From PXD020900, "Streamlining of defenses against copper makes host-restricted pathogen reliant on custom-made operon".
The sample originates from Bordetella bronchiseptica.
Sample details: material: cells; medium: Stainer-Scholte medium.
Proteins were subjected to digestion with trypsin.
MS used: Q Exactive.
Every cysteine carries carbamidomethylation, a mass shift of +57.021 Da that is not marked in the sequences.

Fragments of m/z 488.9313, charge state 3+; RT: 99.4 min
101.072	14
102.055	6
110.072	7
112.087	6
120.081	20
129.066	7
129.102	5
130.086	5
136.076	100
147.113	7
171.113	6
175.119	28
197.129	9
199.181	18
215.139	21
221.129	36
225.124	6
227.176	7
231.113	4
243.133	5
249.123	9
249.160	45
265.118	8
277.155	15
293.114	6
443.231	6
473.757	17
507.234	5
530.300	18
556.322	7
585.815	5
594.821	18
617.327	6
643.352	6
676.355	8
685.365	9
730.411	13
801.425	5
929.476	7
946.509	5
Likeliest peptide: LYEIGAGTSEIRR
Certainty: 90%
Alternatives: none found
Molecular formula: C63H105N19O21
Calculated monoisotopic mass: 1463.7732 Da
Explained intensity: 69%
Bond coverage: 5 of 12
Protein match: Isovaleryl-CoA dehydrogenase, mitochondrial (L490_4776, A0ABR4RFR6)
Position in protein: 368-380
Precursor neutral mass: 1463.772 Da
Order taken from the database: G5-R12
Annotation: imm. Y (136.076) | a2 (249.160) | y1 (175.119) | internal EI-CO (215.139) | y11^2 (594.821) | y10^2 (530.300) | y9^2 (473.757) | b2 (277.155) | internal GA-CO (101.072) | internal YE-CO (265.118) | y12^2 (676.355) | y4-NH3 (556.322) | y9-NH3 (929.476) | internal GA (129.066) | internal IG (171.113) | internal YE (293.114) | internal EI-H2O (225.124) | imm. E (102.055) | imm. R-NH3 (112.087) | y5-NH3 (643.352) | y11-H2O^2 (585.815) | internal EI (243.133) | y7-NH3 (801.425) | y9 (946.509)